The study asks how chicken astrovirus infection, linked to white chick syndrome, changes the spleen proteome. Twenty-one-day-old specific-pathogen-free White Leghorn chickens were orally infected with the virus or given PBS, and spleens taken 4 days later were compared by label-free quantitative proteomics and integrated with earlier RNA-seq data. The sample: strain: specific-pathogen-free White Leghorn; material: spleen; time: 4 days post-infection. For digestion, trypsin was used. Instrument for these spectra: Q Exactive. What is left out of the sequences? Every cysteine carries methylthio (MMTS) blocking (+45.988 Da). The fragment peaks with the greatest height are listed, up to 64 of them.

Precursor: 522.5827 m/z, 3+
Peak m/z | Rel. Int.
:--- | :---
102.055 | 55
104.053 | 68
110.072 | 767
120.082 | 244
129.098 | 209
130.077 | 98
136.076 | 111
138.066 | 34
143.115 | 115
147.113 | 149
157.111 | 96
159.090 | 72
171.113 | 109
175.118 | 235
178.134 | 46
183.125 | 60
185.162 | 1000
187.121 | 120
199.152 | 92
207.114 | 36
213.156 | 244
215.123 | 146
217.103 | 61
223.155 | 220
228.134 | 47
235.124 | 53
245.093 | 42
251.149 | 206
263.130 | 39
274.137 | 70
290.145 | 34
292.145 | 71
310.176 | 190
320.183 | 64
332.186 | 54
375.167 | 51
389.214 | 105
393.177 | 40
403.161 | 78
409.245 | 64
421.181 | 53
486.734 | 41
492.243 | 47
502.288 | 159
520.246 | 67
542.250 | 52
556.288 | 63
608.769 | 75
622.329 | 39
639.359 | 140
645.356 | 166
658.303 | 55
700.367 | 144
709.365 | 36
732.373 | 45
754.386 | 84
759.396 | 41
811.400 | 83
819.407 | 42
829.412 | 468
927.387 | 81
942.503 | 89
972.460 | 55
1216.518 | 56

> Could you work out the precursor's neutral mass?
That works out to 1564.726 Da: (m/z − 1.00728) × 3.

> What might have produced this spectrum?
HLVDESMDHLVDR
Probability: 0.99

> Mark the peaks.
E immonium = 102.055, M immonium = 104.053, H immonium = 110.072, y1 = 175.118, a2 = 223.155, b2 = 251.149, y2 = 290.145, y5^2 = 320.183, y3 = 389.214, y8^2 = 486.734, y9-H2O^2 = 542.250, y10^2 = 608.769, y5-NH3 = 622.329, y5 = 639.359, y11^2 = 658.303, y6 = 754.386, b8 = 927.387, y8 = 972.460, y10 = 1216.518

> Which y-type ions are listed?
y1, y2, y3, y5, y6, y8, y10 and y11.

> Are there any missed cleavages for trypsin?
No missed cleavages.

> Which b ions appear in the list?
b2 and b8.

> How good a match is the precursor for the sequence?
The calculated m/z equals 522.5841; accordingly, the error equals -2.6 ppm.